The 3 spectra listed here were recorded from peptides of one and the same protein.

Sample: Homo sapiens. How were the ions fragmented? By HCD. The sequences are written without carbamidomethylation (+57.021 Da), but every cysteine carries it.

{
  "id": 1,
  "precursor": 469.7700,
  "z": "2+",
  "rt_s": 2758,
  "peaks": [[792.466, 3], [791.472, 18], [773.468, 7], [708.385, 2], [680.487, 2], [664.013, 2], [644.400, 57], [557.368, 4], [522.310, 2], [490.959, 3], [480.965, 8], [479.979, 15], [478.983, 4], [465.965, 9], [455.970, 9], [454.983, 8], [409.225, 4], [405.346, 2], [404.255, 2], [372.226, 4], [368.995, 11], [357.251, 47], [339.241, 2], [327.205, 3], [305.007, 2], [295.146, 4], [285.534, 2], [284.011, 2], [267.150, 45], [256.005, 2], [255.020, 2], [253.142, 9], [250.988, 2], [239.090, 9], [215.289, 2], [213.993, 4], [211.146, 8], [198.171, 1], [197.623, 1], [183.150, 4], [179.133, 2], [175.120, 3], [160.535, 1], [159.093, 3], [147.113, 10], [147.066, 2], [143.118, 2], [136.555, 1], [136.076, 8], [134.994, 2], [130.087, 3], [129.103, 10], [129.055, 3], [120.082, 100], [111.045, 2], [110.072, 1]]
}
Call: FFSSLPLK
Certainty: very likely
Labelled peaks:
| m/z | ion |
|---|---|
| 120.082 | immonium F |
| 129.103 | y1-H2O |
| 130.087 | y1-NH3 |
| 147.113 | y1 |
| 183.150 | internal LP-CO |
| 211.146 | internal LP |
| 267.150 | a2 |
| 295.146 | b2 |
| 339.241 | y3-H2O |
| 357.251 | y3 |
| 557.368 | y5 |
| 644.400 | y6 |
| 791.472 | y7 |

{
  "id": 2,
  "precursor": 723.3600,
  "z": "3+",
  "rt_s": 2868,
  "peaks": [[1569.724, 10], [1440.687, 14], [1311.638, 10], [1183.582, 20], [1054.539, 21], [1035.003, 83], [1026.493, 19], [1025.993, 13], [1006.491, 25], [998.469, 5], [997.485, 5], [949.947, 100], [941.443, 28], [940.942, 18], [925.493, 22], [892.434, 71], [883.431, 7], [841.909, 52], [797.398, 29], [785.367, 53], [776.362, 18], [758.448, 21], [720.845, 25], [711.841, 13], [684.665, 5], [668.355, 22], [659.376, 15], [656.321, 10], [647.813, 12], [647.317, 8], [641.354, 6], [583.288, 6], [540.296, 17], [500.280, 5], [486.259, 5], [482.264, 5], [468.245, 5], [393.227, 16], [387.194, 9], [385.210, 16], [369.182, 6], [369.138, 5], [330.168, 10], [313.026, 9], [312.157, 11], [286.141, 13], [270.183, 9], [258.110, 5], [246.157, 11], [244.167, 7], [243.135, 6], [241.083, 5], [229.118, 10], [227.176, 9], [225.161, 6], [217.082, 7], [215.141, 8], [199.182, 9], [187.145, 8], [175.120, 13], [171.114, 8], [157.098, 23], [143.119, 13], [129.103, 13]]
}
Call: VGLDTLEEQEEKEQFFAR
Certainty: near certain
Labelled peaks:
| m/z | ion |
|---|---|
| 129.103 | a2 |
| 143.119 | internal GL-CO |
| 157.098 | b2 |
| 171.114 | internal GL |
| 175.120 | y1 |
| 187.145 | internal TL-CO |
| 215.141 | internal TL |
| 217.082 | internal DT |
| 229.118 | internal LD |
| 243.135 | internal LE |
| 246.157 | y2 |
| 258.110 | internal EQ |
| 270.183 | b3 |
| 286.141 | internal GLD |
| 312.157 | internal LDT-H2O |
| 330.168 | internal LDT |
| 385.210 | b4 |
| 393.227 | y3 |
| 468.245 | b5-H2O |
| 486.259 | b5 |
| 540.296 | y4 |
| 583.288 | y9-H2O(2+) |
| 647.317 | y10-H2O(2+) |
| 647.813 | y10-NH3(2+) |
| 656.321 | y10(2+) |
| 668.355 | y5 |
| 711.841 | y11-H2O(2+) |
| 720.845 | y11(2+) |
| 776.362 | y12-H2O(2+) |
| 785.367 | y12(2+) |
| 797.398 | y6 |
| 841.909 | y13(2+) |
| 883.431 | y14-H2O(2+) |
| 892.434 | y14(2+) |
| 925.493 | y7 |
| 940.942 | y15-H2O(2+) |
| 941.443 | y15-NH3(2+) |
| 949.947 | y15(2+) |
| 997.485 | b17(2+) |
| 1006.491 | y16(2+) |
| 1025.993 | y17-H2O(2+) |
| 1026.493 | y17-NH3(2+) |
| 1035.003 | y17(2+) |
| 1054.539 | y8 |
| 1183.582 | y9 |
| 1311.638 | y10 |
| 1440.687 | y11 |
| 1569.724 | y12 |

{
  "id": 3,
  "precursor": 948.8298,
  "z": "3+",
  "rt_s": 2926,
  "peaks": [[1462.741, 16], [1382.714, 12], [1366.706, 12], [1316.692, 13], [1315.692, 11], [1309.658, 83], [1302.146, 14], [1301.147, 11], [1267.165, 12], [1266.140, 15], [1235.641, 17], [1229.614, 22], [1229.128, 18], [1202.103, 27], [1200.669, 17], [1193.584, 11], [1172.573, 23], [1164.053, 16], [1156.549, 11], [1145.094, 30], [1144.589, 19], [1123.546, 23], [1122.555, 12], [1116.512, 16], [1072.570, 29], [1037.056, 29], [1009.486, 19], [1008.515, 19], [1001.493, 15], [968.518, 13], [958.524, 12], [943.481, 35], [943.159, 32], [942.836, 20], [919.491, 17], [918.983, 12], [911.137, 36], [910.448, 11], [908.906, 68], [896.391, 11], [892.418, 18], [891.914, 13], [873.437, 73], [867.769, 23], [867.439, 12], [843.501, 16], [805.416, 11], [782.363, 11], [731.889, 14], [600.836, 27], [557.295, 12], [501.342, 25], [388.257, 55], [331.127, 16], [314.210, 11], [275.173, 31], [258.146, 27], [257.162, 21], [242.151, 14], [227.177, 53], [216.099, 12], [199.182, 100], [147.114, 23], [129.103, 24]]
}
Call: ILSQDSQHVNLFFDKNDENVILQK
Certainty: near certain
Labelled peaks:
| m/z | ion |
|---|---|
| 129.103 | y1-H2O |
| 147.114 | y1 |
| 199.182 | a2 |
| 216.099 | internal SQ |
| 227.177 | b2 |
| 242.151 | internal LQ |
| 257.162 | y2-H2O |
| 258.146 | y2-NH3 |
| 275.173 | y2 |
| 314.210 | b3 |
| 331.127 | internal SQD |
| 388.257 | y3 |
| 501.342 | y4 |
| 557.295 | b5 |
| 600.836 | y10(2+) |
| 731.889 | y12(2+) |
| 805.416 | y13(2+) |
| 843.501 | y7 |
| 873.437 | y22(3+) |
| 892.418 | b8-NH3 |
| 911.137 | y23(3+) |
| 918.983 | y15(2+) |
| 919.491 | y15(2+)+i |
| 943.159 | parent-NH3(3+) |
| 958.524 | y8 |
| 968.518 | y16(2+) |
| 1001.493 | b17(2+) |
| 1008.515 | b9 |
| 1037.056 | y17(2+) |
| 1072.570 | y9 |
| 1122.555 | b10 |
| 1144.589 | y19(2+) |
| 1145.094 | y19(2+)+i |
| 1164.053 | b20-NH3(2+) |
| 1172.573 | b20(2+) |
| 1193.584 | y20-NH3(2+) |
| 1200.669 | y10 |
| 1202.103 | y20(2+) |
| 1235.641 | b11 |
| 1266.140 | y21(2+) |
| 1301.147 | y22-NH3(2+) |
| 1309.658 | y22(2+) |
| 1315.692 | y11 |
| 1316.692 | y11+i |
| 1382.714 | b12 |

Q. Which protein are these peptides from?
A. Centrosomal protein of 162 kDa (CEP162, Q5TB80).

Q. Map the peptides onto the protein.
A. VGLDTLEEQEEKEQFFAR (120-137), FFSSLPLK (382-389), ILSQDSQHVNLFFDKNDENVILQK (394-417).

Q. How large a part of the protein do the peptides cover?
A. Coverage 4% (50/1403 residues).